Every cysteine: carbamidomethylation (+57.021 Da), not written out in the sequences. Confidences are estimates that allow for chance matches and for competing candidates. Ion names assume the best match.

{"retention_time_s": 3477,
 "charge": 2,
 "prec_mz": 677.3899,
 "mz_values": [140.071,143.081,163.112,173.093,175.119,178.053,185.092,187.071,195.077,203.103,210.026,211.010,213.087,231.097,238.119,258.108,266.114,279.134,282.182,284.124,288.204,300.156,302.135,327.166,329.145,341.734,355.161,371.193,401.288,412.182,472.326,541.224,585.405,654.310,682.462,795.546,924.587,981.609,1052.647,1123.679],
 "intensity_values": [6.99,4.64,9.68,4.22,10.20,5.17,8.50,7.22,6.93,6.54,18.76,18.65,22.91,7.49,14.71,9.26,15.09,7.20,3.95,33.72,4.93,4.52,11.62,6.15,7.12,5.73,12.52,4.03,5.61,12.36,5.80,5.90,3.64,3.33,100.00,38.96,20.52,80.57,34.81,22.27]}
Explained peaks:
175.119  y1+ +R
288.204  y2+ +L
401.288  y3+ +L
472.326  y4+ +A
585.405  y5+ +L
682.462  y6+ +P
341.734  y6++
795.546  y7+ +L
924.587  y8+ +E
981.609  y9+ +G
1052.647  y10+ +A
1123.679  y11+ +A
231.097  b2+ +ET
302.135  b3+ +A
213.087  b2-H2O+
284.124  b3-H2O+
355.161  b4-H2O+
412.182  b5-H2O+
541.224  b6-H2O+
654.310  b7-H2O+
203.103  a2+
143.081  AA internal
173.093  TA internal
187.071  GE internal
258.108  AGE internal
282.182  PLA internal
300.156  GEL internal
329.145  AAGE internal
371.193  AGEL internal
Peptide call: ETAAGELPLALLR
Match probability: 0.99
Mods: none | Chemical formula: C60H104N16O19 | Monoisotopic mass: 1352.7664 Da | Share of listed intensity explained: 81% | Bonds covered: 11 of 12 | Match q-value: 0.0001 | Precursor neutral mass: 1352.765 Da

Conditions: Digestion: trypsin. Setup: Q Exactive, HCD.